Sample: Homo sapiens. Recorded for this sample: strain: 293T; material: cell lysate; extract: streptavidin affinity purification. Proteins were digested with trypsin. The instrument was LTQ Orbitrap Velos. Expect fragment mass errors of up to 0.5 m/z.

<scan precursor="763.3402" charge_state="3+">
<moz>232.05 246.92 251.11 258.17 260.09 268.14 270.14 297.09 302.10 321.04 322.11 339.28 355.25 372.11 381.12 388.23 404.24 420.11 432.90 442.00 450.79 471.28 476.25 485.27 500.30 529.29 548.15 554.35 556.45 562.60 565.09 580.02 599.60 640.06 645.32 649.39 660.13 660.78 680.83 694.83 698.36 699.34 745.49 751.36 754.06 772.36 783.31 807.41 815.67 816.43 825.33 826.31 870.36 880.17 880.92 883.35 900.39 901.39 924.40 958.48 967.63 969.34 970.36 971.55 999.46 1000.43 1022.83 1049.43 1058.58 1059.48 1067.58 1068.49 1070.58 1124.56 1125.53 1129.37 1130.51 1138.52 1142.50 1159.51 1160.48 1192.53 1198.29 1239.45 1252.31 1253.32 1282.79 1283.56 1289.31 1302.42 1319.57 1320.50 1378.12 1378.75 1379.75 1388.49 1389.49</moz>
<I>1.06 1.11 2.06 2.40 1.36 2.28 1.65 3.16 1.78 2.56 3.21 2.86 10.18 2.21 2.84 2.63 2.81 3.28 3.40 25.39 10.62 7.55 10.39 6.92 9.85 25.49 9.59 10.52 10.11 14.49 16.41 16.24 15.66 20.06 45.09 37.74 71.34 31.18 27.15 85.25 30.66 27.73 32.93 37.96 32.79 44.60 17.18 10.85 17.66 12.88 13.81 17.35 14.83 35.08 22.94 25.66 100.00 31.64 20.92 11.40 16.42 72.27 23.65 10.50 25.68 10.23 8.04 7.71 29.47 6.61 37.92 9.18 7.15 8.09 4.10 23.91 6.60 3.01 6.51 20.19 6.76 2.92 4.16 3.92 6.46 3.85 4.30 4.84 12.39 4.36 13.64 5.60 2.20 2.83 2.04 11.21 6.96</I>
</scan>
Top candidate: K[Label:13C(6)15N(2)]GQWDC[Carbamidomethyl]SVC[Carbamidomethyl]C[Carbamidomethyl]VQNESSSLK[Label:13C(6)15N(2)], very high
Molecular formula: C79[13C]12H146N24[15N]4O34S3
Calculated monoisotopic mass: 2287.0002 Da
Precursor error: -0.6 ppm
Cleavages seen: 13 of 18
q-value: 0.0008
Protein's organism: Homo sapiens
Measured neutral mass: 2286.999 Da
Order not fixed by the main ion series: K1-Q3, W4-C6
Matched peaks: 251.11 -> y2-NH3, 268.14 -> y2, 322.11 -> b3, 355.25 -> y3, 450.79 -> y8++, 485.27 -> b8++, 500.30 -> y9++, 529.29 -> y5, 565.09 -> b9++, 645.32 -> b10++, 660.13 -> y11++, 694.83 -> b11++, 772.36 -> y7, 783.31 -> b6, 815.67 -> b13++, 870.36 -> b7, 880.17 -> b14++, 883.35 -> y8-NH3, 900.39 -> y8, 901.39 -> y8 isotope, 958.48 -> b16-H2O++, 967.63 -> b16++, 969.34 -> b8, 970.36 -> b8 isotope, 999.46 -> y9, 1000.43 -> y9 isotope, 1058.58 -> b18-H2O++, 1067.58 -> b18++, 1129.37 -> b9, 1130.51 -> b9 isotope, 1142.50 -> y10-NH3, 1159.51 -> y10, 1160.48 -> y10 isotope, 1289.31 -> b10, 1319.57 -> y11, 1320.50 -> y11 isotope, 1388.49 -> b11, 1389.49 -> b11 isotope